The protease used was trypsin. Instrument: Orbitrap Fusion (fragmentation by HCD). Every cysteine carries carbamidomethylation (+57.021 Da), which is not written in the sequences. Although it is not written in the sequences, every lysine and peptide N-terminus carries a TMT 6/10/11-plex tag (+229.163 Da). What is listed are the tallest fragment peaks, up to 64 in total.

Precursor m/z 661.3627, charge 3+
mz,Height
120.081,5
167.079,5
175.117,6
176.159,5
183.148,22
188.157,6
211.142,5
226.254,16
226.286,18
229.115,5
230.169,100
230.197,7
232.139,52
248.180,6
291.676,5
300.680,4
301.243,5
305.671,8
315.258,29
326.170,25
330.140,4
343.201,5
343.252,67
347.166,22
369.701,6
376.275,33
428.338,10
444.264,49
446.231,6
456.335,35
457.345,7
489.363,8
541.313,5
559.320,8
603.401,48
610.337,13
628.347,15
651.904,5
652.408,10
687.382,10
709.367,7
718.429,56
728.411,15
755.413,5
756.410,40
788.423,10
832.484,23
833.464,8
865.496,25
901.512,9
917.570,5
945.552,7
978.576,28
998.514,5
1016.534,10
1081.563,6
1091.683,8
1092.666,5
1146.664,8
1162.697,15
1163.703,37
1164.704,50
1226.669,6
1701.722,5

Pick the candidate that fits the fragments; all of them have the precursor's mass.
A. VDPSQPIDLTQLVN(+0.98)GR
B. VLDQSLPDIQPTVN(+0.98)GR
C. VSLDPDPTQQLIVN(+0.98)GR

(A)
Tally of matched b and y ions: 15 for A, 4 for B and 5 for C.

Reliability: 99%
Annotated peaks: 175.117 y1, 232.139 y2, 347.166 y3, 446.231 y4, 559.320 y5, 687.382 y6, 788.423 y7, 901.512 y8, 1016.534 y9, 1226.669 y11, 444.264 b2, 541.313 b3, 628.347 b4, 756.410 b5, 1081.563 b8, 330.140 y3-NH3, 998.514 y9-H2O, 610.337 b4-H2O, 301.243 a1, 728.411 a5, 326.170 int(PID), 230.169 tag ion